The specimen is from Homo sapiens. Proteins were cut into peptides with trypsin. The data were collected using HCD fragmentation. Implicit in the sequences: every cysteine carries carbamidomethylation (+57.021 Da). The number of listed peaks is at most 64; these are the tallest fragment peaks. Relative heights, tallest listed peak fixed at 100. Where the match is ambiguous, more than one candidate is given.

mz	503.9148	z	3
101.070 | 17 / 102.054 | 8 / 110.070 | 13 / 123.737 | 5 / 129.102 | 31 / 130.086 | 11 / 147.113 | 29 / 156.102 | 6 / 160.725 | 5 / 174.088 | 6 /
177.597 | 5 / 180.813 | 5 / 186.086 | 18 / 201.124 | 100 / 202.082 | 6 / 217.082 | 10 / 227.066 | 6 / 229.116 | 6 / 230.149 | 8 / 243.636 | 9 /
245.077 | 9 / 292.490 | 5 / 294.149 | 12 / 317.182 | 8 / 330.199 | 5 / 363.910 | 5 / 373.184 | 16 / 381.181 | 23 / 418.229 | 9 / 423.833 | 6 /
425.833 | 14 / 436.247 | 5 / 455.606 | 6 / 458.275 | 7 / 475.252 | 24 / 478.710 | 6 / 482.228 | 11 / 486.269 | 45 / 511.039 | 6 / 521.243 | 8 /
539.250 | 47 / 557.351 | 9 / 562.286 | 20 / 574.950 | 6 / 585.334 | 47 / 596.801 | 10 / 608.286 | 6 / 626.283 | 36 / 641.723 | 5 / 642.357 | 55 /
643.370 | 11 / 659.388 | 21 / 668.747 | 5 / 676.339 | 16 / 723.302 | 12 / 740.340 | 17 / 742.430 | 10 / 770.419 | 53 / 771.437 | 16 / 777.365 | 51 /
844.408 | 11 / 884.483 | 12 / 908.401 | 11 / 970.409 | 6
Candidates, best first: {"TDRIVGQNSGTSM[Oxidation]K": "firm, 99%"}
Modified residues: oxidation on M13; Elemental formula: C59H104N20O24S; Calculated mass: 1508.7253 Da; Mass error: -1.8 ppm; Explained intensity: 56%; Protein: Threonine synthase-like 1 (THNSL1, Q8IYQ7); Taxon: Homo sapiens; Order not shown by the fragments: T1-D2
Labelled peaks: 101.070 [imm. Q] | 129.102 [y1-H2O] | 130.086 [y1-NH3] | 147.113 [y1] | 174.088 [int NS-CO] | 186.086 [int GQ] | 202.082 [int NS] | 217.082 [b2] | 230.149 [y2-CH4SO] | 243.636 [b4²⁺] | 294.149 [y2] | 317.182 [y3-CH4SO] | 373.184 [b3] | 381.181 [y3] | 418.229 [y4-CH4SO] | 458.275 [a4] | 475.252 [y5-CH4SO] | 482.228 [y4] | 486.269 [b4] | 521.243 [y5-H2O] | 539.250 [y5] | 562.286 [y6-CH4SO] | 585.334 [b5] | 626.283 [y6] | 642.357 [b6] | 723.302 [y7-NH3] | 770.419 [b7]